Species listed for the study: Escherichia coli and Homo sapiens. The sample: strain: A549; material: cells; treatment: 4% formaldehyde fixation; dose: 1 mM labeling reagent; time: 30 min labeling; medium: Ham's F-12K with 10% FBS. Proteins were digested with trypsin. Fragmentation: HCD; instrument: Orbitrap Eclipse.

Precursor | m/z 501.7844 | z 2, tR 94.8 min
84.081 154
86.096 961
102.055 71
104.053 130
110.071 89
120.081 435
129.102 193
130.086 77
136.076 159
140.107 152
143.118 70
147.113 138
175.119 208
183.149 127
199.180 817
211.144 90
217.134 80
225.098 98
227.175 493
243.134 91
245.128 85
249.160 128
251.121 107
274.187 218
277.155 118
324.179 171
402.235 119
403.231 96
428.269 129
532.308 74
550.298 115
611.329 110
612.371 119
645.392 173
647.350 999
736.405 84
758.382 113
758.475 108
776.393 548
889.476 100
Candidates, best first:
  LLEPFEVR	0.99
Modifications: none
Formula: C47H75N11O13
Calculated mass: 1001.5546 Da
Precursor error: -0.3 ppm
Explained intensity: 67%
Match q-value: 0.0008
Protein match: Protein THEM6 (THEM6, Q8WUY1)
Protein positions: 113-120
Protein's organism: Homo sapiens
Interpreted peaks:
86.096: imm(L/I)
102.055: imm(E)
120.081: imm(F)
175.119: y1
199.180: a2
217.134: int. PF-CO
227.175: b2
243.134: int. LE
245.128: int. PF
274.187: y2
324.179: y5 2+
403.231: y3
550.298: y4
647.350: y5
758.382: y6-H2O
776.393: y6
889.476: y7